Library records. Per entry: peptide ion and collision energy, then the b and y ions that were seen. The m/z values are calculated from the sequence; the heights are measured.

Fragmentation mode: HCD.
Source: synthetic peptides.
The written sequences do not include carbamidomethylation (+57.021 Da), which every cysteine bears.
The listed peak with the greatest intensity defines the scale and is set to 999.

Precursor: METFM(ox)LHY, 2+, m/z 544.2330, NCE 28
182.081 749 y1
261.090 589 b2
319.140 649 y2
362.138 110 b3
363.668 50 y5++
432.224 230 y3
453.696 70 b7++
579.260 170 y4
726.328 220 y5
769.326 70 b6
827.376 999 y6
956.418 430 y7

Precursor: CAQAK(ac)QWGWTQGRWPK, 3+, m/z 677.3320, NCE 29
147.113 70 y1
232.075 579 b2
244.166 250 y2
360.134 480 b3
430.245 110 y3
431.171 130 b4
436.741 120 y7++
486.721 40 b8++
529.780 110 y8++
558.291 240 y9++
643.367 200 y5
651.331 330 y10++
715.360 260 y11++
729.335 60 b6
771.426 180 y6
800.413 619 y12++
835.931 999 y13++
872.474 340 y7
899.960 989 y14++
935.479 300 y15++
972.436 80 b8
1058.553 180 y8
1115.574 280 y9
1301.654 190 y10
1429.712 30 y11

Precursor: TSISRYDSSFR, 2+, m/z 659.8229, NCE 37
175.119 619 y1
189.087 270 b2
322.187 70 y2
389.203 20 b4
409.219 50 y3
465.725 60 y7++
496.251 999 y4
509.241 30 y8++
545.304 110 b5
565.783 30 y9++
609.299 60 y10++
611.278 180 y5
774.342 410 y6
823.394 659 b7
910.427 100 b8
997.458 210 b9
1144.527 100 b10

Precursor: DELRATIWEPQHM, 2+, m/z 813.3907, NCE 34
245.077 50 b2
287.117 999 y2
415.176 40 y3
493.259 20 b8++
512.229 350 y4
514.262 50 b4
557.780 20 b9++
585.299 20 b5
641.271 30 y5
686.347 50 b6
691.356 50 y11++
738.865 60 b12++
755.877 20 y12++
799.431 160 b7
827.350 30 y6
985.510 160 b8
1114.553 539 b9
1211.605 20 b10
1339.664 200 b11

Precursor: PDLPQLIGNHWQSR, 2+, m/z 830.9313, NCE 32
175.119 76 y1
213.087 858 b2
262.151 87 y2
326.171 315 b3
390.210 98 y3
423.224 43 b4
551.282 185 b5
555.794 54 y9++
576.289 130 y4
664.366 119 b6
668.349 836 y11++
713.348 152 y5
724.891 152 y12++
827.391 119 y6
884.412 999 y7
997.496 727 y8
1085.574 65 b10
1110.580 413 y9
1238.639 239 y10
1335.692 717 y11

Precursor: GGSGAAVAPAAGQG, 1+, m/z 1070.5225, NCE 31
204.098 20 y2
261.119 20 y3
330.141 30 b5
332.156 80 y4
401.178 80 b6
403.194 20 y5
500.246 999 y6
571.283 430 y7
668.336 20 b9
739.373 40 b10
810.410 50 b11
867.432 20 b12